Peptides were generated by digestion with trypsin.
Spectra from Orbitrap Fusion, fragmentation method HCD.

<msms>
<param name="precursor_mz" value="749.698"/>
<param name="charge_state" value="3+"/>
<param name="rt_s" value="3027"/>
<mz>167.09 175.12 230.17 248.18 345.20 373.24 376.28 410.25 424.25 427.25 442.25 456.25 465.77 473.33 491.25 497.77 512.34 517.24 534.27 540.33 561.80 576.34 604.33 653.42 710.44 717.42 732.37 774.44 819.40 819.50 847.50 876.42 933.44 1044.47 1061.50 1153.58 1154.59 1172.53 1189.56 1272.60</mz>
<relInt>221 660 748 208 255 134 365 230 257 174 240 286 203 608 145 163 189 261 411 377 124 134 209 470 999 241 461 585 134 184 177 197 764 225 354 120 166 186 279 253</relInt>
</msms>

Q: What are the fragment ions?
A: y1 at 175.12; y4 at 534.27; y6 at 732.37; y7 at 819.40; y8 at 876.42; y9 at 933.44; y10 at 1061.50; y11 at 1189.56; b2 at 491.25; b3 at 604.33; b4 at 717.42; b5 at 774.44; b6^2 at 456.25; y4-17 at 517.24; y10-17 at 1044.47; y11-17 at 1172.53; y12-64 at 1272.60; b2-64 at 427.25; b3-64 at 540.33; b4-64 at 653.42; b5-64 at 710.44; b6-64 at 847.50; a3 at 576.34; whole tag at 230.17

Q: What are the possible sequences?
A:
* [+229.1629]-M[+15.9949]NILGHM[+15.9949]QQGGSPTPFDR (prob. 0.99)

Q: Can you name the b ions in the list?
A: b2, b3, b4, b5 and b6.

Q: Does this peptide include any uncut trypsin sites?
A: None present.

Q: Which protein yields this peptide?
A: ATP-dependent 6-phosphofructokinase (Pfk, P52034), residues 665 to 682; the same sequence is also encoded elsewhere (other genes: 2).